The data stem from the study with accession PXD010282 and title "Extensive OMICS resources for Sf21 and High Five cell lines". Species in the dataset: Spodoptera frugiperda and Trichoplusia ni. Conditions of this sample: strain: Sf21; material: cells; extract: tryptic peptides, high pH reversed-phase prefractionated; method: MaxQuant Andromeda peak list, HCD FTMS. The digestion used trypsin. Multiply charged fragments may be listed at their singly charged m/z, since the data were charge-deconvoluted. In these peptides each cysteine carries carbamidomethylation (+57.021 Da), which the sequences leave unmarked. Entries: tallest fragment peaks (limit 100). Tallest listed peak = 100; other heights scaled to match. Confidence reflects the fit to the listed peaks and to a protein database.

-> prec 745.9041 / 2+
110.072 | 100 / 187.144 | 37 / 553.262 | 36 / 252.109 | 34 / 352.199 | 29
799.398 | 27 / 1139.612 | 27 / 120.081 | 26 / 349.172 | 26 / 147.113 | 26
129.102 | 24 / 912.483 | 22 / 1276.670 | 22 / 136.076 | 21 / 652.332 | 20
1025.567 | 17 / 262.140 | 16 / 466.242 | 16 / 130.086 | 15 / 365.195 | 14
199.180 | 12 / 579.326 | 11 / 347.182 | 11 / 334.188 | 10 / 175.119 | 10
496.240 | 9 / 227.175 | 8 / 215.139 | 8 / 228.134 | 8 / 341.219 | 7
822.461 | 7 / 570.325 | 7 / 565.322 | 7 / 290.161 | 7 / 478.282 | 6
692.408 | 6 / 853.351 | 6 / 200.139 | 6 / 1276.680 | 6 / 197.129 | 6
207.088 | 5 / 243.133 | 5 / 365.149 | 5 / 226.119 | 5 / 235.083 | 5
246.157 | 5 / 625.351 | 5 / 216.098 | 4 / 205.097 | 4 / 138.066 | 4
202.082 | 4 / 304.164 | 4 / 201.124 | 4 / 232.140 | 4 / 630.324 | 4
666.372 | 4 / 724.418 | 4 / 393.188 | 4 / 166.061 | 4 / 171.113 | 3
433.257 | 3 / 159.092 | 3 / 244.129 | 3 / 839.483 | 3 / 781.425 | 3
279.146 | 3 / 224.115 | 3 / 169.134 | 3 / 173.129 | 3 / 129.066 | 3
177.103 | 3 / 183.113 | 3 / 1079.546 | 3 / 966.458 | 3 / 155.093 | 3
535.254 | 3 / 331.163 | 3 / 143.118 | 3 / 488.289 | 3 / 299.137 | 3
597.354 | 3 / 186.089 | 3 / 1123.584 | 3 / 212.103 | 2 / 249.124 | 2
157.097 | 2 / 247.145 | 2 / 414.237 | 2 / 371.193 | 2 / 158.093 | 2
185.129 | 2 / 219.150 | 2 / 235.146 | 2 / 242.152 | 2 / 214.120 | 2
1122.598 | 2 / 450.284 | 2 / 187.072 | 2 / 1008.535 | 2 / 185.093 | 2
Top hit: TIHNLLFVGFSDK
P(correct): 99%
PTMs: none | Mass error: +0.5 ppm | Cleavages seen: 11 of 12 | Stretches of unproven order: T1-I2
Fragment matches:
mz,ion
147.113,y1
262.140,y2
349.172,y3
496.240,y4
553.262,y5
652.332,y6
799.398,y7
912.483,y8
1025.567,y9
1139.612,y10
1276.670,y11
215.139,b2
352.199,b3
466.242,b4
579.326,b5
692.408,b6
839.483,b7
129.102,y1-H2O
130.086,y1-NH3
244.129,y2-H2O
331.163,y3-H2O
535.254,y5-H2O
1008.535,y9-NH3
630.324,y11-NH3^2
197.129,b2-H2O
334.188,b3-H2O
187.144,a2
157.097,internal-VG
177.103,internal-GF-CO
199.180,internal-LL-CO
200.139,internal-NL-CO
205.097,internal-GF
219.150,internal-FV-CO
224.115,internal-HN-CO
227.175,internal-LL
228.134,internal-NL
247.145,internal-FV
252.109,internal-HN
304.164,internal-FVG
341.219,internal-NLL
365.195,internal-IHN
488.289,internal-NLLF
110.072,imm. H
120.081,imm. F